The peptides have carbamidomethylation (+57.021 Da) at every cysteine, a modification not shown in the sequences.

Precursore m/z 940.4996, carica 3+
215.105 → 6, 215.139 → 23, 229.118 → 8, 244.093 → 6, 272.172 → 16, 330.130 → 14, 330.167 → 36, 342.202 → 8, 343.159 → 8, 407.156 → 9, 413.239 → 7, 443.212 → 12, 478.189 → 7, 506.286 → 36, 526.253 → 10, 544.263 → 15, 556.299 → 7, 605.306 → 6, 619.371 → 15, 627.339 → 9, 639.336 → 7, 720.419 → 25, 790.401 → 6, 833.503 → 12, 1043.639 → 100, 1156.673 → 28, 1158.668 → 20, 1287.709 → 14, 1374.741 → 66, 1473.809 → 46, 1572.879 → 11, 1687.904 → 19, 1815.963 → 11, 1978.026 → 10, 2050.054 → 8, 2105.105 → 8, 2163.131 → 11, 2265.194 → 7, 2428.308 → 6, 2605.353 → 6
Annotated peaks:
y2 +PR 272.172
y4 +PH 506.286
y5 +L 619.371
y6 +T 720.419
y7 +L 833.503
y9 +PL 1043.639
y10 +D 1158.668
y11 +E 1287.709
y12 +S 1374.741
y13 +V 1473.809
y14 +V 1572.879
y15 +D 1687.904
y16 +Q 1815.963
y18 +AY 2050.054
y19 +L 2163.131
y23 2605.353
b2 +TI 215.139
b3 +D 330.167
b5 +VD 544.263
b5-H2O 526.253
b6-H2O 639.336
internal-DV 215.105
internal-ID 229.118
internal-QD 244.093
internal-DVD 330.130
internal-DIL 342.202
internal-YQD 407.156
internal-DILA 413.239
internal-IDVD 443.212
Top hit: TIDVDILAYQDVVSEDPLLTLPHPR, probability 99%
Modifications: none; Chemical formula: C127H203N31O41; Mass error: +0.6 ppm; Intensity explained: 85%; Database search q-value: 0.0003; Precursor neutral mass: 2818.477 Da; Order not shown by the fragments: T1-I2, V4-D5, A8-Y9, P17-L18, P22-H23, P24-R25

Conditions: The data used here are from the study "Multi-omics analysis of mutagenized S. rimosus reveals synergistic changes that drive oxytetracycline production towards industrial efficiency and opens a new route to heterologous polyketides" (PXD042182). Species: Streptomyces rimosus subsp. rimosus. Sample details: material: cells. For digestion, trypsin was used. Data acquired on Q Exactive HF. Where isotope peaks gave a fragment's charge, it was converted to its singly charged m/z.